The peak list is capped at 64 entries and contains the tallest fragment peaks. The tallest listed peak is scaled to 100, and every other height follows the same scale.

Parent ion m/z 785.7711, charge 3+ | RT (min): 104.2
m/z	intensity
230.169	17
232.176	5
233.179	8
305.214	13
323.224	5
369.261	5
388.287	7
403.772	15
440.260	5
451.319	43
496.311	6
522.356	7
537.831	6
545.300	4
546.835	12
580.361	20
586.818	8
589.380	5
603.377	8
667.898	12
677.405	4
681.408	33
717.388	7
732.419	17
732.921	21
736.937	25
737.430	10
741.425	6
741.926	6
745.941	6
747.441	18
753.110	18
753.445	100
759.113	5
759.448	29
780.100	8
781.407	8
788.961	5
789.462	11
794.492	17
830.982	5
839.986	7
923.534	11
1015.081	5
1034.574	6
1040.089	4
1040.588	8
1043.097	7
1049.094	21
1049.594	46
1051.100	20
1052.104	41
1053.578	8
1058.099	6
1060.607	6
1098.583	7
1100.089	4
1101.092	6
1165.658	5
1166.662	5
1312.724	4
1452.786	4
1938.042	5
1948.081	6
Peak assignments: {"y1": 451.319, "y2": 580.361, "y3": 681.408, "y4": 794.492, "y5": 923.534, "y7": 1165.658, "b1^2": 369.261, "b5^2": 545.300, "b9^2": 781.407, "y6-H2O": 1034.574, "y11-H2O^2": 717.388, "b2-H3PO4^2": 403.772, "b5-H3PO4^2": 496.311, "b6-H3PO4^2": 546.835, "b6-H2O^2": 586.818, "b7-H3PO4^2": 603.377, "b8-H3PO4^2": 667.898, "b9-H3PO4^2": 732.419, "b10-H3PO4^2": 788.961, "p-H3PO4^3": 753.110, "p-NH3^3": 780.100, "whole tag": 305.214, "b9-H3PO4^2 iso1": 732.921, "y7 iso1": 1166.662}
Match: [TMTpro]-K[TMTpro]S[Phospho]GGATIEELTEK[TMTpro] 0.98
Mods: a TMTpro tag on the N-terminus, a TMTpro tag on K1, phosphorylation on S2 and a TMTpro tag on K13
Chemical formula: C81[13C]21H175N18[15N]6O35P
Calculated mass: 2354.2916 Da
Error: -0.1 ppm
Cleavages seen: 8 of 12
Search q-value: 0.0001
Observed mass: 2354.291 Da
Residues whose order the peaks leave open: S2-A5, I7-E8

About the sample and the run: Sample conditions: fraction: 1. enzyme=trypsin. Tandem mass spectra were obtained by HCD.